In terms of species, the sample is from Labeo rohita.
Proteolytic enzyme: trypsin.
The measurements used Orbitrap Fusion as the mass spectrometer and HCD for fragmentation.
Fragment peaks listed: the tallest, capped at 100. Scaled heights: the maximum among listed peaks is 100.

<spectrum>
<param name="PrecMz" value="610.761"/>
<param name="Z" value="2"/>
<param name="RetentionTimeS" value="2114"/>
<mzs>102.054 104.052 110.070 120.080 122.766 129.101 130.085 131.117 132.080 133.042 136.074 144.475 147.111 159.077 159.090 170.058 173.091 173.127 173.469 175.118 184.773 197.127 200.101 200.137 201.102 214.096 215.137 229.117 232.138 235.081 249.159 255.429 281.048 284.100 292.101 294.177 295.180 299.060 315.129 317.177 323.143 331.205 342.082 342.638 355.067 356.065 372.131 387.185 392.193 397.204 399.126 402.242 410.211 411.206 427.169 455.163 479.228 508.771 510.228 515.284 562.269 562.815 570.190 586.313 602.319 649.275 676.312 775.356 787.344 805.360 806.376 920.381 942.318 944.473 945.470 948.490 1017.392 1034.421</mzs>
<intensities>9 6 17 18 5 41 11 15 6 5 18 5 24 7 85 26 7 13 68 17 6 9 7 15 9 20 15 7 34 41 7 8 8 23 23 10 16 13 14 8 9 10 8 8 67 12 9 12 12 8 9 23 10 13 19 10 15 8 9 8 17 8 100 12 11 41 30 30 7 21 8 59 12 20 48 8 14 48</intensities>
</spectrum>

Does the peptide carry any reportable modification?
Yes, it carries carbamidomethylation on C6.

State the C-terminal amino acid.
The residue is arginine (R).

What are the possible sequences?
  WNDENC(+57.02)AVGR - 99%

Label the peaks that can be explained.
159.090 is imm. W | 920.381 is y8 | 1034.421 is y9 | 232.138 is y2 | 676.312 is y6 | 402.242 is y4 | 284.100 is b2-NH3 | 805.360 is y7 | 562.269 is y5 | 175.118 is y1 | 1017.392 is y9-NH3 | 331.205 is y3 | 102.054 is imm. E | 399.126 is b3-NH3 | 787.344 is y7-H2O | 133.042 is imm. C(cam)